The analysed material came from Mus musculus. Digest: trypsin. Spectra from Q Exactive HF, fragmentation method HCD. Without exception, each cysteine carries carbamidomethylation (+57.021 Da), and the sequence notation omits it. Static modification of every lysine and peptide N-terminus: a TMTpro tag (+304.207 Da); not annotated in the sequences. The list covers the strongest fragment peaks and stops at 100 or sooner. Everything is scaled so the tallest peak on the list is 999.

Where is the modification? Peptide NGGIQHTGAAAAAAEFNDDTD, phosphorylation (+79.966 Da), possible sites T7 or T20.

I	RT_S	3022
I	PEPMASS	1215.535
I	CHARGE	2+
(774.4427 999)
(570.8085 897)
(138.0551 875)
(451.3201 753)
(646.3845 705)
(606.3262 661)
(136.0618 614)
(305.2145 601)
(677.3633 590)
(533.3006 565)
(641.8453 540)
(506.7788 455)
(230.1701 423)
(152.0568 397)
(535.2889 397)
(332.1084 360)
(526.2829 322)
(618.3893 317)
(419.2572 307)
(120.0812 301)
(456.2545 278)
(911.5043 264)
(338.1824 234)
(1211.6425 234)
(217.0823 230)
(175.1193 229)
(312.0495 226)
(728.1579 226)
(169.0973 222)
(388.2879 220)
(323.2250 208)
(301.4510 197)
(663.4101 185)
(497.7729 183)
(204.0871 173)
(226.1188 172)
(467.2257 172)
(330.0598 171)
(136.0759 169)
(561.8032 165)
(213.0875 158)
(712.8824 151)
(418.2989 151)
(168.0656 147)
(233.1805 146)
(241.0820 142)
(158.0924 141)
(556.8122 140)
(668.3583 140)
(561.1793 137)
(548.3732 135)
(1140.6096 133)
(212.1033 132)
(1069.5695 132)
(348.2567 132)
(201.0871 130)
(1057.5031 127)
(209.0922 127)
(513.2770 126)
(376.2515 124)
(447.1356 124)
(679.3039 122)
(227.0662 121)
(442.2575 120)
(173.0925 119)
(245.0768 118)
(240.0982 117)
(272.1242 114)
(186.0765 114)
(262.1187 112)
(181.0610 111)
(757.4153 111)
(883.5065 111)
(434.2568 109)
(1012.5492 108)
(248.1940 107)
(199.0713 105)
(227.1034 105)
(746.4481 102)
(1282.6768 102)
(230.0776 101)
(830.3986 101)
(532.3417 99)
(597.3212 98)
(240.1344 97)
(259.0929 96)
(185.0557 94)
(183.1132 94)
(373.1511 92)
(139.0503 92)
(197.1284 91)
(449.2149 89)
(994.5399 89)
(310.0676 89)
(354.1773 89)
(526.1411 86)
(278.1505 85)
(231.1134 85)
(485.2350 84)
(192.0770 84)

The signal assigned to b10²⁺ at 606.3262, b11²⁺ at 641.8453 and b12²⁺ at 677.3633 is compatible with T20 and not with T7. The residue carrying it is T20: NGGIQHTGAAAAAAEFNDDT[+79.9663]D.

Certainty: 0.99
Ion assignments: 120.0812 [imm F], 217.0823 [y2-H3PO4], 272.1242 [int. AAE], 305.2145 [cleaved tag], 332.1084 [y3-H3PO4], 419.2572 [b1], 447.1356 [y4-H3PO4], 533.3006 [b3], 561.1793 [y5-H3PO4], 597.3212 [b10-H2O²⁺], 606.3262 [b10²⁺], 618.3893 [a4], 641.8453 [b11²⁺], 646.3845 [b4], 668.3583 [b12-H2O²⁺], 677.3633 [b12²⁺], 712.8824 [b13²⁺], 746.4481 [a5], 757.4153 [b5-NH3], 774.4427 [b5], 883.5065 [a6], 911.5043 [b6], 994.5399 [b7-H2O], 1012.5492 [b7], 1069.5695 [b8], 1140.6096 [b9], 1211.6425 [b10], 1282.6768 [b11]